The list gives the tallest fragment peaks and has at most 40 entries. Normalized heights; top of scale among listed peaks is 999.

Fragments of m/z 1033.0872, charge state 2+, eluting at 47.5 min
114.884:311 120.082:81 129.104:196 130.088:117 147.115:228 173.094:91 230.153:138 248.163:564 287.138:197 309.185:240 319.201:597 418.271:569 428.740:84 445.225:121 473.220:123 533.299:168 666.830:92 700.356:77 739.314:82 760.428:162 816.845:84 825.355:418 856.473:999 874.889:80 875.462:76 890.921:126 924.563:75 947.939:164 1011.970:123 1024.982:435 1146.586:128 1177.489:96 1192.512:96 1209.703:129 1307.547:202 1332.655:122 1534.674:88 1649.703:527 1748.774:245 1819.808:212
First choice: AVIIIGGATGAIGDPRPTTER (60%)
Observed mass: 2064.160 Da
Peak labels:
ion	m/z
y(2)-NH3	287.138
y(7)	856.473
b(11)	924.563
b(14)	1209.703

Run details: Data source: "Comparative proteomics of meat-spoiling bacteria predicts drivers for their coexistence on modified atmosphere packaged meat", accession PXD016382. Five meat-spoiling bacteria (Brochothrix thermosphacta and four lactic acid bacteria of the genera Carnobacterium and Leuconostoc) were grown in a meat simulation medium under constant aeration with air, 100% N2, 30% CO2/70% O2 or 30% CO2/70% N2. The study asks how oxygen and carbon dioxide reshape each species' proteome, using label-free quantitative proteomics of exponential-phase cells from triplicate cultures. Sample conditions: material: bacterial cells; medium: meat simulation medium; time: exponential growth phase. Digest: trypsin. Tandem mass spectra were obtained on Q Exactive HF-X by means of HCD fragmentation.